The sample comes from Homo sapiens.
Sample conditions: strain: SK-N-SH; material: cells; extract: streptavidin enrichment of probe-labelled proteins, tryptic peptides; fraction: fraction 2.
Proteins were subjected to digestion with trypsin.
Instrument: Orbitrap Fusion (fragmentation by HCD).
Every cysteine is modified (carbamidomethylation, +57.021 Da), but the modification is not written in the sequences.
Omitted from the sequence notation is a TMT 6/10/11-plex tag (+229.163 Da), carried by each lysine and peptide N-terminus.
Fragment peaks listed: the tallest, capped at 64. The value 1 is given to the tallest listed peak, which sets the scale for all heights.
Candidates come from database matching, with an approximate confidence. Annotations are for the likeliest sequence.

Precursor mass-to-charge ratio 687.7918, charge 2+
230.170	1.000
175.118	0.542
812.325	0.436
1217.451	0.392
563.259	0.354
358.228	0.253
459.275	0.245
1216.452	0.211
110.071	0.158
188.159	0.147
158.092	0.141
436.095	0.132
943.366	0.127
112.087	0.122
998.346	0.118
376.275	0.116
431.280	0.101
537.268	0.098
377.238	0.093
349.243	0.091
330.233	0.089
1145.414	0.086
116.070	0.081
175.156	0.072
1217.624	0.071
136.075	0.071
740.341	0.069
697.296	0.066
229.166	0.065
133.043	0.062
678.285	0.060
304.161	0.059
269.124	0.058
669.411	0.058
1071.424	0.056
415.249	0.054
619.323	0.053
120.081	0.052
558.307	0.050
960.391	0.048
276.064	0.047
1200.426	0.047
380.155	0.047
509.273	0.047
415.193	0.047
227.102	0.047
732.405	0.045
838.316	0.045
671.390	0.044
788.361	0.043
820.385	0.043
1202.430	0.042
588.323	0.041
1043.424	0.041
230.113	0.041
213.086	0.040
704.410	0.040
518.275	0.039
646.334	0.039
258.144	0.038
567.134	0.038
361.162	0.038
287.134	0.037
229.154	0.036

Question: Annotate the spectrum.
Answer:
  175.12 y1 +R
  304.16 y2 +E
  563.26 y4 +MQ
  678.29 y5 +D
  838.32 y6 +C
  998.35 y7 +C
  377.24 b1 +F
  537.27 b2 +C
  697.30 b3 +C
  812.33 b4 +D
  943.37 b5 +M
  1071.42 b6 +Q
  158.09 y1-NH3
  287.13 y2-NH3
  415.19 y3-NH3
  349.24 a1
  509.27 a2
  1043.42 a6
  436.10 internal-CCD
  567.13 internal-CCDM
  112.09 Imm-R-NH3
  120.08 Imm-F
  133.04 Imm-C(cam)
  230.17 intact tag

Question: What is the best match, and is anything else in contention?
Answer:
1) FCCDMQER	0.99

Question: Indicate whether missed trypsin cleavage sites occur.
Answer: No.

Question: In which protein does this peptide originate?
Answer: Isochorismatase domain-containing protein 1 (ISOC1, Q96CN7), residues 118 to 125.

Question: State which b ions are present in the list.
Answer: b1, b2, b3, b4, b5 and b6.